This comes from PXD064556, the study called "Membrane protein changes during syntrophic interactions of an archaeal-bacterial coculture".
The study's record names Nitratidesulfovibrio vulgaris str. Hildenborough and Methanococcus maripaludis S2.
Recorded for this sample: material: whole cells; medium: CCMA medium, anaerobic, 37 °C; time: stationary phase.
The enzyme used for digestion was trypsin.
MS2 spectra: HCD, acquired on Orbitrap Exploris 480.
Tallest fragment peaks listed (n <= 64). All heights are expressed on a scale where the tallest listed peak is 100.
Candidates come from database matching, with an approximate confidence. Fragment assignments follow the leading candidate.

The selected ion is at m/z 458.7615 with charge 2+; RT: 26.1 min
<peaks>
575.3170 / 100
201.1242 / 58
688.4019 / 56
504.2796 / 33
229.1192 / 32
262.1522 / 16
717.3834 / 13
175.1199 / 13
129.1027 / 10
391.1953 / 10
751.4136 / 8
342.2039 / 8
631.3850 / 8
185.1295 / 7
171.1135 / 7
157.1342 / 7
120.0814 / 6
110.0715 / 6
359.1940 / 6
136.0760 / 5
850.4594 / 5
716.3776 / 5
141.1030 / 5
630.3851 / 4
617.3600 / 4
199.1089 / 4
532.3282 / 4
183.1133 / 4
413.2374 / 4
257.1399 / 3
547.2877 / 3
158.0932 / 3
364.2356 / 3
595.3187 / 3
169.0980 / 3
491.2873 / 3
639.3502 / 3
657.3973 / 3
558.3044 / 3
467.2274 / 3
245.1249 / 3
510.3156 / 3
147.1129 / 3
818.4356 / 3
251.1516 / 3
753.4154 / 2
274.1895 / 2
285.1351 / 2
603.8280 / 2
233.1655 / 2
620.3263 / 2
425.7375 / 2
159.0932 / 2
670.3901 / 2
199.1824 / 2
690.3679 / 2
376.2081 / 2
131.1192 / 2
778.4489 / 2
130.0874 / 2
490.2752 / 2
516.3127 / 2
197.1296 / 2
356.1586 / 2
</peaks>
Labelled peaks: 157.1342 [internal-IA-28]; 158.0932 [y1-17]; 175.1199 [y1]; 185.1295 [internal-IA]; 201.1242 [a2]; 229.1192 [b2]; 245.1249 [y2-17]; 262.1522 [y2]; 342.2039 [b3]; 391.1953 [y3]; 413.2374 [b4]; 504.2796 [y4]; 575.3170 [y5]; 670.3901 [y6-18]; 688.4019 [y6]
Possible identities:
1. DLIALESR - near certain
Modifications: none; Calculated monoisotopic mass: 915.5025 Da; Matched intensity: 66%; Backbone bonds with an ion: 6 of 7; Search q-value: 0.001; Source protein: TPR/GGDEF domain protein (DVU_2763, Q727U1); Organism: Nitratidesulfovibrio vulgaris; Order taken from the database: D1-L2